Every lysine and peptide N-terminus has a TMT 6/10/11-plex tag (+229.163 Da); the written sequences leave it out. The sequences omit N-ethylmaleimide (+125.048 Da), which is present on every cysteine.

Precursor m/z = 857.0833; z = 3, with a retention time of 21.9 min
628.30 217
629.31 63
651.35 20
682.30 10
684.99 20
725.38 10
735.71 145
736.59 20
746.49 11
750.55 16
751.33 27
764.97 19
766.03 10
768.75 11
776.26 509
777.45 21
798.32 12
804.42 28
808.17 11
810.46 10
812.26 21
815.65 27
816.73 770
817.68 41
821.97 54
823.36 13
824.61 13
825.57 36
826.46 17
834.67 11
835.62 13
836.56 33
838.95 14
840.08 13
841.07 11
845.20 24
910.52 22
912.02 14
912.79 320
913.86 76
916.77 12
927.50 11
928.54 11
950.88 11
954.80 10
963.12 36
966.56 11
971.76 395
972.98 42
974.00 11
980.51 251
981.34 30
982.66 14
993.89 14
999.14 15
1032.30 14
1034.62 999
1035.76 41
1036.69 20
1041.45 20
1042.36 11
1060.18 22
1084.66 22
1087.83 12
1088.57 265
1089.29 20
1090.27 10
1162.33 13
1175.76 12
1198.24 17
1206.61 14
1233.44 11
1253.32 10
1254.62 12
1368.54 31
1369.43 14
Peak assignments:
971.76  b14++
1088.57  b7-H2O
628.30  y5
629.31  y5 M+1
821.97  b11++
1084.66  b16++
1041.45  y9
1042.36  y9 M+1
Assignment: NHAVVCQGCHNAIDPEVQR
Probability correct: 90%
Competing matches: nothing close
Mods: only the fixed ones
Molecular formula: C105[13C]4H170N33[15N]O34S2
Precursor mass error: +4.5 ppm
Backbone bonds with an ion: 4 of 18
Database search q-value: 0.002
Organism: Mus musculus
Residues whose order the peaks leave open: N1-H10, A12-D14, P15-E16, V17-R19

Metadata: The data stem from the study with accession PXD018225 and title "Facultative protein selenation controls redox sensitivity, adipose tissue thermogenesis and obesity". Sample species: Mus musculus. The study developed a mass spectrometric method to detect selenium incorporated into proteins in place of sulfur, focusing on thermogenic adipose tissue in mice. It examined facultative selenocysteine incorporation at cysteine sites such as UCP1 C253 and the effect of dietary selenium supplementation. Enzymatic digestion was performed using trypsin. Instrument used: LTQ Orbitrap Velos. Fragmentation used: CID. Fragment m/z values are accurate only to about 0.5.